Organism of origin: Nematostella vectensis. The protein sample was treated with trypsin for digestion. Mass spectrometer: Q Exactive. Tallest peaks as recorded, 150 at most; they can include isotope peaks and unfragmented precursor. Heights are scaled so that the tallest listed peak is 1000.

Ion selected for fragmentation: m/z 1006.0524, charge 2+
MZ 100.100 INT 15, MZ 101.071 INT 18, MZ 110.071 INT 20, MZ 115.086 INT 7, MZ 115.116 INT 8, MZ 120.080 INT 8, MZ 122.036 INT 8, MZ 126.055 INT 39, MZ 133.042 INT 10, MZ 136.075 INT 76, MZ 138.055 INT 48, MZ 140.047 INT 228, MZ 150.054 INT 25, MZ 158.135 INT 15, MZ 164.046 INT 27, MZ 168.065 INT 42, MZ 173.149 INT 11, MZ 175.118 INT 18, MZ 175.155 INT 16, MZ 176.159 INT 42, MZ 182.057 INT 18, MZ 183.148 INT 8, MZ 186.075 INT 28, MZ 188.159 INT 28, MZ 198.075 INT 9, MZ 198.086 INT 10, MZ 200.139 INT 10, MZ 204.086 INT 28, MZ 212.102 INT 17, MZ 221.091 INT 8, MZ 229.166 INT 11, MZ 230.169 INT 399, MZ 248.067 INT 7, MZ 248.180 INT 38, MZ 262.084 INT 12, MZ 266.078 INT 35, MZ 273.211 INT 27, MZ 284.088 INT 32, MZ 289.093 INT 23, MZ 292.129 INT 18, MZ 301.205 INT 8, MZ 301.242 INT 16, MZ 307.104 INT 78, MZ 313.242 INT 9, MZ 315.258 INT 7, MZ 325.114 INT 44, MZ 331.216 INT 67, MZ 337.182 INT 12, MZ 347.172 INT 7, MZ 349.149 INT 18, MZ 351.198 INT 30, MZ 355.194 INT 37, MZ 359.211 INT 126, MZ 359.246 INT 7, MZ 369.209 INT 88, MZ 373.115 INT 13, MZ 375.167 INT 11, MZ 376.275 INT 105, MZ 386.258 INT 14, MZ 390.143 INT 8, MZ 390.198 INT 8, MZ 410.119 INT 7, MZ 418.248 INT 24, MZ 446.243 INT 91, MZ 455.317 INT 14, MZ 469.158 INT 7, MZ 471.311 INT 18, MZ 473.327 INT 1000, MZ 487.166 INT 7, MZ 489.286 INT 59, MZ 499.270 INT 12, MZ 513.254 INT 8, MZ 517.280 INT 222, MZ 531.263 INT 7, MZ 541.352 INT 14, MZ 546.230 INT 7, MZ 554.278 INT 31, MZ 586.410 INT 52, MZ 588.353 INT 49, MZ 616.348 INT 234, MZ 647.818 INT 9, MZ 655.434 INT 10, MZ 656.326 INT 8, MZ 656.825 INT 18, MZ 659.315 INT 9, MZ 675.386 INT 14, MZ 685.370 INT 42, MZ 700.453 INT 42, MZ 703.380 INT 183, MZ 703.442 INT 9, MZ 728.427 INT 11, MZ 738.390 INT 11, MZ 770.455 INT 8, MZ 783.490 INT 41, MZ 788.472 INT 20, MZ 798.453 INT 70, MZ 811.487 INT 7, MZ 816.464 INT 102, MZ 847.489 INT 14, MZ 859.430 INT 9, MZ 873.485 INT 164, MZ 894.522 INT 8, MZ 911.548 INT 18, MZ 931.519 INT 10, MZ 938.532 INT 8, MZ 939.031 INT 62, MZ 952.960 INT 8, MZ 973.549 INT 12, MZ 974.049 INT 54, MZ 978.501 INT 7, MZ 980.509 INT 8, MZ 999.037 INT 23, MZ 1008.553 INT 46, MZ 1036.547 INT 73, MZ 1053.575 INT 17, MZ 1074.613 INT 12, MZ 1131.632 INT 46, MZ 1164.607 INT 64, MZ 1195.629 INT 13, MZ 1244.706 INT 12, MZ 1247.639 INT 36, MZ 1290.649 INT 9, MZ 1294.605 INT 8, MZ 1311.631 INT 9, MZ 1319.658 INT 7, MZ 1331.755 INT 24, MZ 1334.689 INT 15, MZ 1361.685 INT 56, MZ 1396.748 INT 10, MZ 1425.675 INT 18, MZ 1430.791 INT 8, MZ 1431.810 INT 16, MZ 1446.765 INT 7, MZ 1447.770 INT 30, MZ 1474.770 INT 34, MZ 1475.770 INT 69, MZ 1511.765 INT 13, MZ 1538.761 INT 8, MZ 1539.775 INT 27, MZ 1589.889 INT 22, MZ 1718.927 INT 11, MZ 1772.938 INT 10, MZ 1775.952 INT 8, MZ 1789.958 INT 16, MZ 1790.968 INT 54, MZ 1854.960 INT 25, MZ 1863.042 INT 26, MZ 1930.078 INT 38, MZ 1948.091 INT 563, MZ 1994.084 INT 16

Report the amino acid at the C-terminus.
Residue: lysine (K).

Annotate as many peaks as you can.
y1 = 376.28, y2 = 473.33, y3 = 586.41, y4 = 700.45, y5 = 847.49, y8 = 1195.63, b1 = 359.21, b2 = 446.24, b3 = 517.28, b4 = 616.35, b5 = 703.38, b6 = 816.46, b7 = 873.49, b8 = 1036.55, b9 = 1164.61, b10 = 1311.63, b11 = 1425.68, b12 = 1538.76, y1-NH3 = 359.25, y2-H2O = 455.32, y5-CH4SO = 783.49, y6-CH4SO = 911.55, y7-CH4SO = 1074.61, y8-CH4SO = 1131.63, y10-CH4SO = 1331.76, b3-H2O = 499.27, b5-H2O = 685.37, b6-H2O = 798.45, b10-CH4SO = 1247.64, b10-NH3 = 1294.61, b11-CH4SO = 1361.69, b12-CH4SO = 1474.77, a1 = 331.22, a2 = 418.25, a3 = 489.29, a4 = 588.35, a5 = 675.39, a6 = 788.47, a8 = 1008.55, prec-CH4SO^2 = 974.05, int. GY = 221.09, int. M[Oxidation]N = 262.08, int. YQ = 292.13, int. GYQ = 349.15, int. M[Oxidation]NI = 375.17, int. QM[Oxidation]N = 390.14, Imm-Q = 101.07, Imm-Y = 136.08, intact tag = 230.17

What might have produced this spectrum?
  [TMT6plex]-ESAVSLGYQM[Oxidation]NIPK[TMT6plex] (99%)